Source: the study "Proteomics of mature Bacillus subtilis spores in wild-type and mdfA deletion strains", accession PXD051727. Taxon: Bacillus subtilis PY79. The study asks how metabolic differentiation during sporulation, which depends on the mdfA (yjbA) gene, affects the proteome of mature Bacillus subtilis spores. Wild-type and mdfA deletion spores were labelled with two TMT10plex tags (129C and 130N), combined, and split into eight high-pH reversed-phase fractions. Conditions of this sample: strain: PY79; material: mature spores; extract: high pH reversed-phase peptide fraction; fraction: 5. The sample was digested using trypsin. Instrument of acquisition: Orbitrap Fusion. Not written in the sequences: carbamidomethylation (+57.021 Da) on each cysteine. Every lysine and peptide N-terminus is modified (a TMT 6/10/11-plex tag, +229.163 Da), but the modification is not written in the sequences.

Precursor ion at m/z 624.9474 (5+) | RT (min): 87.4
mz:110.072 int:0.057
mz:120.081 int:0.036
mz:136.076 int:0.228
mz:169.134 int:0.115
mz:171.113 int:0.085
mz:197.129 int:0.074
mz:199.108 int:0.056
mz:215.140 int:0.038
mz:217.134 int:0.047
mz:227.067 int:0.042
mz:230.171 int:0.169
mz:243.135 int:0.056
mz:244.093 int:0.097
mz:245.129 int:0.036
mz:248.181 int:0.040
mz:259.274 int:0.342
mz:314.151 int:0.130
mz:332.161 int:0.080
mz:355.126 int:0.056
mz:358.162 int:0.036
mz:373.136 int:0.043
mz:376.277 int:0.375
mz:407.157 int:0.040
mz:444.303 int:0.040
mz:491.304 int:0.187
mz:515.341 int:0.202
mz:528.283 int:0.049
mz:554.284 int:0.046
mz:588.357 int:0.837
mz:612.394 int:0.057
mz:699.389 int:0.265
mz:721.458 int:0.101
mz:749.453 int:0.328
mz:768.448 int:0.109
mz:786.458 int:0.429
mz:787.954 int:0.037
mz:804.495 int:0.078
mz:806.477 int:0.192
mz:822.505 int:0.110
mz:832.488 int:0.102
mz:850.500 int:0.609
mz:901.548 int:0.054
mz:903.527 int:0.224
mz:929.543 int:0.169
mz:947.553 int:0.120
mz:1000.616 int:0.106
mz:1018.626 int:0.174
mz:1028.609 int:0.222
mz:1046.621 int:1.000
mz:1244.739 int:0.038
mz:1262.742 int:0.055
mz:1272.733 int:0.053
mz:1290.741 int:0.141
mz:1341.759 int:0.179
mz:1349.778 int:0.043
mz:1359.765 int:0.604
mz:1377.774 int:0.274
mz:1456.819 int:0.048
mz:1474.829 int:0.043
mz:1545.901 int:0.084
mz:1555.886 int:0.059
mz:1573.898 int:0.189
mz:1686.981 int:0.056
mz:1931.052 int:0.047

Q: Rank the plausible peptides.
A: ITAPHTPVPFSPVLEDQYLPTPDK
Certainty: near certain, 99%

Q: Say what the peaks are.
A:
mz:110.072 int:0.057 immonium H
mz:120.081 int:0.036 immonium F
mz:136.076 int:0.228 immonium Y
mz:169.134 int:0.115 internal PV-CO
mz:171.113 int:0.085 internal TP-CO
mz:197.129 int:0.074 internal PV
mz:199.108 int:0.056 internal TP
mz:215.140 int:0.038 internal LE-CO
mz:217.134 int:0.047 internal PF-CO
mz:227.067 int:0.042 unassigned
mz:230.171 int:0.169 cleaved tag
mz:243.135 int:0.056 internal LE
mz:244.093 int:0.097 internal DQ
mz:245.129 int:0.036 internal PF
mz:248.181 int:0.040 unassigned
mz:259.274 int:0.342 unassigned
mz:314.151 int:0.130 internal PFS-H2O
mz:332.161 int:0.080 internal PFS
mz:355.126 int:0.056 internal EDQ-H2O
mz:358.162 int:0.036 internal LED
mz:373.136 int:0.043 internal EDQ
mz:376.277 int:0.375 y1
mz:407.157 int:0.040 internal DQY
mz:444.303 int:0.040 b2
mz:491.304 int:0.187 y2
mz:515.341 int:0.202 b3
mz:528.283 int:0.049 internal PVPFS
mz:554.284 int:0.046 internal PVLED
mz:588.357 int:0.837 y3
mz:612.394 int:0.057 b4
mz:699.389 int:0.265 unassigned
mz:721.458 int:0.101 a5
mz:749.453 int:0.328 b5
mz:768.448 int:0.109 y5-H2O
mz:786.458 int:0.429 y5
mz:787.954 int:0.037 unassigned
mz:804.495 int:0.078 unassigned
mz:806.477 int:0.192 unassigned
mz:822.505 int:0.110 a6
mz:832.488 int:0.102 b6-H2O
mz:850.500 int:0.609 b6
mz:901.548 int:0.054 unassigned
mz:903.527 int:0.224 unassigned
mz:929.543 int:0.169 b7-H2O
mz:947.553 int:0.120 b7
mz:1000.616 int:0.106 unassigned
mz:1018.626 int:0.174 a8
mz:1028.609 int:0.222 b8-H2O
mz:1046.621 int:1.000 b8
mz:1244.739 int:0.038 unassigned
mz:1262.742 int:0.055 a10
mz:1272.733 int:0.053 b10-H2O
mz:1290.741 int:0.141 b10
mz:1341.759 int:0.179 unassigned
mz:1349.778 int:0.043 a11
mz:1359.765 int:0.604 b11-H2O
mz:1377.774 int:0.274 b11
mz:1456.819 int:0.048 b12-H2O
mz:1474.829 int:0.043 b12
mz:1545.901 int:0.084 a13
mz:1555.886 int:0.059 b13-H2O
mz:1573.898 int:0.189 b13
mz:1686.981 int:0.056 b14
mz:1931.052 int:0.047 b16

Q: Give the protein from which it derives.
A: Acetoin:2,6-dichlorophenolindophenol oxidoreductase subunit beta (acoB, O34591), residues 304 to 327.